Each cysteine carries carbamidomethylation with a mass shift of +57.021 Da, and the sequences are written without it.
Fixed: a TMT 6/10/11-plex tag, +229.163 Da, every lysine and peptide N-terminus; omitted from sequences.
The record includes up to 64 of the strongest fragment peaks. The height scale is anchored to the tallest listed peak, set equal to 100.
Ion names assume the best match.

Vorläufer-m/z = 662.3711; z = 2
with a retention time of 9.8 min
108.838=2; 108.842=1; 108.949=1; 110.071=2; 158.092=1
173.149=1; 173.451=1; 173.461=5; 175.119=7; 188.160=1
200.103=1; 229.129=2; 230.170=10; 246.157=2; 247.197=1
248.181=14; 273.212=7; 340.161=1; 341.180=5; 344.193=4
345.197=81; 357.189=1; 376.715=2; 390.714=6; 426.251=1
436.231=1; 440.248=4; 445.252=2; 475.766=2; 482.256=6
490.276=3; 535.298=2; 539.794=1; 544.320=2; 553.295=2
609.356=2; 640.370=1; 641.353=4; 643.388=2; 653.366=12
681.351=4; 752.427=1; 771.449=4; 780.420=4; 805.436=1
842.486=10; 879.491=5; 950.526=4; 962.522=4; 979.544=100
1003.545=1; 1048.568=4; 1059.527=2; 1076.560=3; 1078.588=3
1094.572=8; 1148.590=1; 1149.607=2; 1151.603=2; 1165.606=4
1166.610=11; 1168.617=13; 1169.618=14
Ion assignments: 175.119 = y1; 246.157 = y2; 445.252 = y4; 544.320 = y5; 643.388 = y6; 771.449 = y7; 842.486 = y8; 979.544 = y9; 490.276 = y9++; 345.197 = b1; 482.256 = b2; 553.295 = b3; 681.351 = b4; 780.420 = b5; 390.714 = b5++; 879.491 = b6; 440.248 = b6++; 950.526 = b7; 475.766 = b7++; 1078.588 = b8; 539.794 = b8++; 158.092 = y1-NH3; 229.129 = y2-NH3; 357.189 = y3-NH3; 962.522 = y9-NH3; 752.427 = a5; 653.366 = p-H2O++; 200.103 = int AQ; 436.231 = int HAQV; 110.071 = H immonium; 230.170 = intact tag
Peptide: N[Deamidated]HAQVVAQAR [99%]
Modified residues: deamidation on N1 | Mass error: +1.4 ppm | Organism: Homo sapiens | Observed mass: 1322.728 Da

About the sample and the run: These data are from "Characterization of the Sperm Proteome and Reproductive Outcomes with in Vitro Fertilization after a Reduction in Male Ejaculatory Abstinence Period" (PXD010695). Organism(s): Homo sapiens. The proteins underwent trypsin digestion. The peptide ions were fragmented by HCD; the mass spectrometer was Orbitrap Fusion.